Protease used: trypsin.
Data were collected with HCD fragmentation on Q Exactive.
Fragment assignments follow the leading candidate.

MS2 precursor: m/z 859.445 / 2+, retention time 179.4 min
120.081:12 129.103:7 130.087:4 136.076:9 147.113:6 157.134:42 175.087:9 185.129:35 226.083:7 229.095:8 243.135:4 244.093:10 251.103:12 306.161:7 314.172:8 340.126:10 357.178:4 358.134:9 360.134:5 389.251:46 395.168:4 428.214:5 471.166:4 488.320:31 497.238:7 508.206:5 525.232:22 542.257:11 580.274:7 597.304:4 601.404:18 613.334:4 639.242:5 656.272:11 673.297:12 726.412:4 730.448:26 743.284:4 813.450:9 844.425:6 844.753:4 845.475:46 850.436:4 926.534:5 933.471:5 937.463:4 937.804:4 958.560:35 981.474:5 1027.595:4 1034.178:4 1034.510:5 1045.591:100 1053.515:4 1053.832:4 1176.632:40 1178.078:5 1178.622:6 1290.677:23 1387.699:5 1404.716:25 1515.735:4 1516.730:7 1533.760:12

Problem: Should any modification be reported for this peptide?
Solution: No, none to report.

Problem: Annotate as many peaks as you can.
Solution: 389.251 = y3 +RLT, 488.320 = y4 +V, 601.404 = y5 +I, 730.448 = y6 +E, 845.475 = y7 +D, 958.560 = y8 +L, 1045.591 = y9 +S, 1176.632 = y10 +M, 1290.677 = y11 +N, 1404.716 = y12 +N, 1533.760 = y13 +E, 185.129 = b2 +AL, 314.172 = b3 +E, 428.214 = b4 +N, 542.257 = b5 +N, 673.297 = b6 +M, 1387.699 = y12-NH3, 1516.730 = y13-NH3, 525.232 = b5-NH3, 656.272 = b6-NH3, 157.134 = a2, 850.436 = precursor-H2O++, 226.083 = internal EN-H2O, 229.095 = internal NN, 243.135 = internal LE, 244.093 = internal EN, 340.126 = internal ENN-H2O, 357.178 = internal LEN, 358.134 = internal ENN, 360.134 = internal NNM

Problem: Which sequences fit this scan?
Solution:
#1 ALENNMSLDEIVRLT - 99%

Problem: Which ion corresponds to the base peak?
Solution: Ion y9 is the peak at m/z 1045.591: the last 9 residues (SLDEIVRLT), charge 1+.

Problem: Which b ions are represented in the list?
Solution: b2, b3, b4, b5 and b6.

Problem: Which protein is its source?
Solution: Carbamoyl-phosphate synthase [ammonia], mitochondrial (Cps1, Q8C196), residues 857 to 871.

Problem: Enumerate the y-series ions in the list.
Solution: y3, y4, y5, y6, y7, y8, y9, y10, y11, y12 and y13.